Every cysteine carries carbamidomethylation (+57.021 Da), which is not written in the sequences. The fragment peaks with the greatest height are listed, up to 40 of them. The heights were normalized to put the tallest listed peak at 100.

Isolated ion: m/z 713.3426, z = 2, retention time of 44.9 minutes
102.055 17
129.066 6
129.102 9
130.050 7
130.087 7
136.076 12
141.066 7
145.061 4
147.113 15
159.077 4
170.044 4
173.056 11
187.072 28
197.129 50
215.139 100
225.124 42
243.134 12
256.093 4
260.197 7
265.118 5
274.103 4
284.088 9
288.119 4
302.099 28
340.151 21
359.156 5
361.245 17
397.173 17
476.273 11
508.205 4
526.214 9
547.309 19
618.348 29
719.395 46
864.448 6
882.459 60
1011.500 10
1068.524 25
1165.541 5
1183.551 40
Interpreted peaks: 215.139: a2 | 882.459: y8 | 719.395: y7 | 225.124: b2-H2O | 1183.551: y11 | 618.348: y6 | 302.099: internal DGE | 187.072: internal GE | 1068.524: y10 | 340.151: b3-H2O | 547.309: y5 | 361.245: y3 | 397.173: b4-H2O | 102.055: a1 | 147.113: y1 | 136.076: Imm-Y | 243.134: b2 | 476.273: y4 | 173.056: internal DG | 1011.500: y9 | 284.088: internal DGE-H2O | 129.102: y1-H2O | 526.214: b5-H2O | 130.087: y1-NH3 | 260.197: y2 | 864.448: y8-H2O | 1165.541: y11-H2O | 359.156: internal TAAD | 265.118: internal YT | 145.061: internal DG-CO | 288.119: internal ADT | 159.077: internal GE-CO
Top hit: ELDGEYTAADTLK
Assignment confidence: 99%
Chemical formula: C61H96N14O25
Theoretical neutral mass: 1424.6671 Da
Share of listed intensity explained: 88%
Cleavages seen: 11 of 12

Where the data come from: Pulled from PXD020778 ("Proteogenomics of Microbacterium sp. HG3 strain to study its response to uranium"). The biological source of the sample is Microbacterium sp. The sample: strain: HG3. The digesting enzyme was trypsin. The spectra were recorded on Q Exactive HF.